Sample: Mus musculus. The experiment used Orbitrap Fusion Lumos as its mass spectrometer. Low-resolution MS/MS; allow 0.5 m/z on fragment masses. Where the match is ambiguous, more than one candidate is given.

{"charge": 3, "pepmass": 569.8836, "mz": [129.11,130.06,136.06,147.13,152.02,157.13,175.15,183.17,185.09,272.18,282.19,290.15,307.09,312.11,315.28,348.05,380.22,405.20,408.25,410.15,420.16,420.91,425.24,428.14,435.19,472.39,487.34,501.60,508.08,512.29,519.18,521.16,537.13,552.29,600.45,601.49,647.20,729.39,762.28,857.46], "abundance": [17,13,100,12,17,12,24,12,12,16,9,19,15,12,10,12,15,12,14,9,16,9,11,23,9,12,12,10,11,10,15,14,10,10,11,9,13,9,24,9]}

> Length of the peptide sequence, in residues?
Residue count: 13.

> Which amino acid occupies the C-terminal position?
Arginine [R].

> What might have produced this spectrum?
{"QNS(ph)LEYMDQNDDR": "90%", "QNSLEY(ph)MDQNDDR": "10%"}

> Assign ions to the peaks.
| m/z | ion |
|---|---|
| 136.06 | imm(Y) |
| 157.13 | y1-H2O |
| 175.15 | y1 |
| 290.15 | y2 |
| 312.11 | b3-H3PO4 |
| 405.20 | y3 |
| 408.25 | b6(2+) |
| 410.15 | b3 |
| 425.24 | b4-H3PO4 |
| 519.18 | y4 |
| 647.20 | y5 |
| 762.28 | y6 |

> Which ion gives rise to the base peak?
m/z 136.06 represents imm(Y), namely the immonium ion of tyrosine.

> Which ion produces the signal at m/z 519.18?
Identity of m/z 519.18: y4 - the last 4 residues (NDDR), charge 1+.

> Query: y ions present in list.
y1, y2, y3, y4, y5 and y6.